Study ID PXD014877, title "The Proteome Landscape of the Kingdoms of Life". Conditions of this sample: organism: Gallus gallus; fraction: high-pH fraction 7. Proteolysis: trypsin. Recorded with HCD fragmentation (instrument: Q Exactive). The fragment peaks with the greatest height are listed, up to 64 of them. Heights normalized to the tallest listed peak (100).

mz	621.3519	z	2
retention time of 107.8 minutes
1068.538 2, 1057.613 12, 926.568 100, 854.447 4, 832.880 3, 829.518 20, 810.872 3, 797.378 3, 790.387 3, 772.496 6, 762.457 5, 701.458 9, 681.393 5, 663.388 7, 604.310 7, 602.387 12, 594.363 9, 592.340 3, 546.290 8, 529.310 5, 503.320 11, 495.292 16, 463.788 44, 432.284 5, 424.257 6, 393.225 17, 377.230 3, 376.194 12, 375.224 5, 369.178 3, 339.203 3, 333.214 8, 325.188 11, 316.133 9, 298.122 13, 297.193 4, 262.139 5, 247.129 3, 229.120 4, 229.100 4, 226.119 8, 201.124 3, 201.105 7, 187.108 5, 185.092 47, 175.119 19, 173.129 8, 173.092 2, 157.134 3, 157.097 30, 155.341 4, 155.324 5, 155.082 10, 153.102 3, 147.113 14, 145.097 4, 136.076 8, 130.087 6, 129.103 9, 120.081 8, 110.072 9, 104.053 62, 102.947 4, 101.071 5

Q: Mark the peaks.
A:
147.113: y1 +K
333.214: y3 +SV
432.284: y4 +V
503.320: y5 +A
602.387: y6 +V
701.458: y7 +V
772.496: y8 +A
829.518: y9 +G
926.568: y10 +P
463.788: y10²⁺
1057.613: y11 +M
529.310: y11²⁺
185.092: b2 +SP
316.133: b3 +M
129.103: y1-H2O
130.087: y1-NH3
298.122: b3-H2O
157.097: a2
155.082: PG internal
187.108: VS internal
201.105: PM-CO internal
226.119: PGA internal
229.100: PM internal
325.188: PGAV internal
424.257: PGAVV internal
495.292: PGAVVA internal
104.053: immonium M

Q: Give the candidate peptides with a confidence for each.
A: SPMPGAVVAVSVK
Assignment confidence: secure